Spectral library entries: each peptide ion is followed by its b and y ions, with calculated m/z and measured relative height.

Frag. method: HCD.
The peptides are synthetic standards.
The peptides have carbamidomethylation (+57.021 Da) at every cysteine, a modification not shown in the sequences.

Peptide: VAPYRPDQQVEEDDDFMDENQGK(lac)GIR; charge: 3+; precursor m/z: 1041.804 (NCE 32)
m/z 1969.808, h 0.06, ann y16+
m/z 1840.765, h 0.06, ann y15+
m/z 1757.761, h 0.06, ann b15+
m/z 1642.734, h 0.03, ann b14+
m/z 1596.696, h 0.08, ann y13+
m/z 1527.707, h 0.02, ann b13+
m/z 1477.149, h 0.42, ann y24++
m/z 1412.680, h 0.02, ann b12+
m/z 1366.642, h 0.09, ann y11+
m/z 1283.638, h 0.28, ann b11+
m/z 1269.040, h 0.06, ann y21++
m/z 1219.574, h 0.48, ann y10+
m/z 1154.595, h 0.11, ann b10+
m/z 1088.533, h 1.00, ann y9+
m/z 1075.952, h 0.07, ann b18++
m/z 1055.527, h 0.38, ann b9+
m/z 973.506, h 0.48, ann y8+
m/z 927.468, h 0.16, ann b8+
m/z 844.464, h 0.26, ann y7+
m/z 821.871, h 0.04, ann b14++
m/z 799.410, h 0.07, ann b7+
m/z 730.421, h 0.33, ann y6+
m/z 642.323, h 0.19, ann b11++
m/z 610.290, h 0.37, ann y10++
m/z 602.362, h 0.50, ann y5+
m/z 587.330, h 0.47, ann b5+
m/z 577.801, h 0.12, ann b10++
m/z 545.341, h 0.23, ann y4+
m/z 528.267, h 0.19, ann b9++
m/z 288.203, h 0.28, ann y2+
m/z 175.119, h 0.71, ann y1+
m/z 171.113, h 0.32, ann b2+

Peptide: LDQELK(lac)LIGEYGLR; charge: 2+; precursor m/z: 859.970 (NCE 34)
m/z 1233.720, h 0.10, ann y10+
m/z 1120.636, h 0.29, ann y9+
m/z 920.520, h 0.27, ann y8+
m/z 912.504, h 0.07, ann b7+
m/z 807.436, h 0.26, ann y7+
m/z 694.352, h 0.36, ann y6+
m/z 508.288, h 0.17, ann y4+
m/z 486.219, h 0.09, ann b4+
m/z 357.177, h 0.14, ann b3+
m/z 288.203, h 0.12, ann y2+
m/z 229.118, h 0.16, ann b2+
m/z 175.119, h 1.00, ann y1+

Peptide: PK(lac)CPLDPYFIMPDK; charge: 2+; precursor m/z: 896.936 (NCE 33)
m/z 1335.665, h 0.47, ann y11+
m/z 1238.613, h 0.06, ann y10+
m/z 1125.529, h 0.12, ann y9+
m/z 1010.502, h 0.62, ann y8+
m/z 913.449, h 0.03, ann y7+
m/z 750.385, h 0.11, ann y6+
m/z 668.336, h 0.12, ann y11++
m/z 603.317, h 0.13, ann y5+
m/z 490.233, h 0.35, ann y4+
m/z 359.193, h 0.87, ann y3+
m/z 298.176, h 1.00, ann b2+
m/z 262.140, h 0.16, ann y2+
m/z 147.113, h 0.24, ann y1+

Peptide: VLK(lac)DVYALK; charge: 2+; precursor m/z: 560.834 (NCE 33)
m/z 1021.593, h 0.20, ann y8+
m/z 908.509, h 0.93, ann y7+
m/z 861.472, h 0.23, ann b7+
m/z 708.393, h 0.66, ann y6+
m/z 593.366, h 0.21, ann y5+
m/z 511.300, h 0.24, ann y8++
m/z 494.297, h 0.28, ann y4+
m/z 454.758, h 0.09, ann y7++
m/z 413.276, h 0.06, ann b3+
m/z 331.234, h 0.19, ann y3+
m/z 260.197, h 0.66, ann y2+
m/z 213.160, h 0.23, ann b2+
m/z 147.113, h 1.00, ann y1+

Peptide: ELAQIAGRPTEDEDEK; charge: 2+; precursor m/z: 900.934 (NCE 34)
m/z 1654.755, h 0.24, ann b15+
m/z 1558.734, h 0.21, ann y14+
m/z 1525.713, h 0.89, ann b14+
m/z 1487.697, h 0.16, ann y13+
m/z 1410.686, h 0.16, ann b13+
m/z 1359.639, h 0.52, ann y12+
m/z 1281.643, h 0.52, ann b12+
m/z 1246.555, h 1.00, ann y11+
m/z 1175.517, h 0.46, ann y10+
m/z 1166.616, h 0.15, ann b11+
m/z 1037.574, h 0.04, ann b10+
m/z 962.395, h 0.35, ann y8+
m/z 839.473, h 0.24, ann b8+
m/z 836.413, h 0.12, ann y15++
m/z 779.871, h 0.39, ann y14++
m/z 764.294, h 0.06, ann y6+
m/z 744.352, h 0.13, ann y13++
m/z 680.323, h 0.06, ann y12++
m/z 635.252, h 0.14, ann y5+
m/z 626.351, h 0.05, ann b6+
m/z 623.781, h 0.05, ann y11++
m/z 555.314, h 0.10, ann b5+
m/z 520.225, h 0.26, ann y4+
m/z 442.230, h 0.35, ann b4+
m/z 391.182, h 0.17, ann y3+
m/z 314.171, h 0.22, ann b3+
m/z 276.155, h 0.68, ann y2+
m/z 243.134, h 0.50, ann b2+
m/z 147.113, h 0.44, ann y1+

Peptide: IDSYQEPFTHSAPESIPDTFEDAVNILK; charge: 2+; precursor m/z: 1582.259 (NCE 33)
m/z 1361.695, h 1.00, ann y12+
m/z 657.429, h 0.49, ann y6+
m/z 487.324, h 0.69, ann y4+
m/z 316.150, h 0.34, ann b3+
m/z 260.197, h 0.63, ann y2+
m/z 147.113, h 0.45, ann y1+

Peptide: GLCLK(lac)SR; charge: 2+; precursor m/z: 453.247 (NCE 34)
m/z 575.351, h 0.82, ann y4+
m/z 462.267, h 1.00, ann y3+
m/z 331.143, h 0.07, ann b3+
m/z 262.151, h 0.27, ann y2+
m/z 175.119, h 0.65, ann y1+
m/z 171.113, h 0.22, ann b2+

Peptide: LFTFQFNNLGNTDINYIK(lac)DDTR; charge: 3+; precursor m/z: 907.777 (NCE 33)
m/z 1596.750, h 0.11, ann y13+
m/z 1539.729, h 0.20, ann y12+
m/z 1425.686, h 0.16, ann y11+
m/z 1324.638, h 0.23, ann y10+
m/z 1209.611, h 0.22, ann y9+
m/z 1096.527, h 1.00, ann y8+
m/z 982.484, h 0.52, ann y7+
m/z 819.421, h 0.83, ann y6+
m/z 784.403, h 0.17, ann b6+
m/z 706.337, h 0.85, ann y5+
m/z 637.334, h 0.19, ann b5+
m/z 506.221, h 0.20, ann y4+
m/z 391.194, h 0.32, ann y3+
m/z 362.207, h 0.18, ann b3+
m/z 276.167, h 0.92, ann y2+
m/z 261.160, h 0.42, ann b2+
m/z 175.119, h 0.87, ann y1+